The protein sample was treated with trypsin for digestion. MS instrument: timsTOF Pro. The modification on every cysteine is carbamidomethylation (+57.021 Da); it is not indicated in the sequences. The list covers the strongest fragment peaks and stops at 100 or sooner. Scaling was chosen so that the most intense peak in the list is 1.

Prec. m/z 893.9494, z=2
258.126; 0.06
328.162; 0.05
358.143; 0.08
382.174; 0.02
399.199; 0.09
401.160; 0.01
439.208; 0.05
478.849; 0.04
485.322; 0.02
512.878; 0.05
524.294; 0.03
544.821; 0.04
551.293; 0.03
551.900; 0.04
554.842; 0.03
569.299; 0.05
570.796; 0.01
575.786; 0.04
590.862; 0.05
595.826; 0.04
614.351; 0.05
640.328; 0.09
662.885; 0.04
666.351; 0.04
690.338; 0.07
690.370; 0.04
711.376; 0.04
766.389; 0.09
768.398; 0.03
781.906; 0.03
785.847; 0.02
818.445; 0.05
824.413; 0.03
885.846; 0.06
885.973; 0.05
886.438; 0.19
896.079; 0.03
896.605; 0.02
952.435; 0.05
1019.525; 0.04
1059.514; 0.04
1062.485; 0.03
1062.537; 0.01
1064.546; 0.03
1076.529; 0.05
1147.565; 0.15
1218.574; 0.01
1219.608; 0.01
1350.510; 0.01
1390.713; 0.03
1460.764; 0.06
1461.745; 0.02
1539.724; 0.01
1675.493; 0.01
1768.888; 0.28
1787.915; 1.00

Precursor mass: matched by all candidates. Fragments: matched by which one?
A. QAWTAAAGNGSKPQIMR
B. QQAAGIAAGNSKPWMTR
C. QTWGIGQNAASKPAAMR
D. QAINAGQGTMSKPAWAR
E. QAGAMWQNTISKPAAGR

The answer is QQAAGIAAGNSKPWMTR, option B.

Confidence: confident, 99%
Fragment ions: 328.16 -> b3; 382.17 -> b4-17; 399.20 -> b4; 551.29 -> b6-18; 569.30 -> b6; 666.35 -> y12(2+); 690.34 -> y5; 711.38 -> b8; 768.40 -> b9; 818.45 -> y6; 952.44 -> b11-17; 1059.51 -> y9-17; 1076.53 -> y9; 1147.57 -> y10